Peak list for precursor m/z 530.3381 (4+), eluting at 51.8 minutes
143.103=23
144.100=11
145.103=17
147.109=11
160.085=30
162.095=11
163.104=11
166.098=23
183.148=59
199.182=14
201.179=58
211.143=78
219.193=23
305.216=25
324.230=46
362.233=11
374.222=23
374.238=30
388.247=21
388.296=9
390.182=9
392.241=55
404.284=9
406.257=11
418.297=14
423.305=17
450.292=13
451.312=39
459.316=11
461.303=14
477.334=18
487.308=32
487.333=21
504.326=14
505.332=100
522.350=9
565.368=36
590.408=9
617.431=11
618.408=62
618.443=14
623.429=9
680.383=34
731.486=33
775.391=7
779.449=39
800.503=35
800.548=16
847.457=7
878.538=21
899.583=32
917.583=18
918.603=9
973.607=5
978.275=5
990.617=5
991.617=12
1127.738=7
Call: (itraq8)-SILLSVPLLVVDNK(itraq8) (confidence 0.99)
Modified residues: an iTRAQ 8-plex tag on the N-terminus and an iTRAQ 8-plex tag on K14; Theoretical neutral mass: 2117.3285 Da; Precursor mass error: -2.5 ppm; Share of listed intensity explained: 54%; Backbone bonds with an ion: 11 of 13; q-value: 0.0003; From protein: Coatomer subunit alpha (Copa, Q8CIE6); Location: 1031-1044; Protein's organism: Mus musculus; Order not fixed by the main ion series: S5-V6, P7-L8
Peaks accounted for: int(PL-CO) = 183.148, int(PL) = 211.143, b1 = 392.241, y1 = 451.312, a2 = 477.334, y6-H2O^2+ = 487.308, b2 = 505.332, y2 = 565.368, a3 = 590.408, b3 = 618.408, y3 = 680.383, b4 = 731.486, y4 = 779.449, b5-H2O = 800.503, y5 = 878.538, b6-H2O = 899.583, b6 = 917.583, y6-H2O = 973.607, y6 = 991.617, b8 = 1127.738

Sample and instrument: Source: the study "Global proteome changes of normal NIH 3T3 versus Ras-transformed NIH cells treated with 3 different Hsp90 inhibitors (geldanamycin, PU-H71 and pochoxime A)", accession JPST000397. Origin (species): Mus musculus. Recorded for this sample: material: cultured fibroblast cells; time: 24 h treatment; medium: DMEM with 10% fetal bovine serum; mixed in run: normal NIH-3T3 and Ras-transformed NIH-3T3 cells treated with vehicle (DMSO), geldanamycin, PU-H71 or pochoxime A. Proteolysis was carried out with trypsin. Instrument = TripleTOF 5600.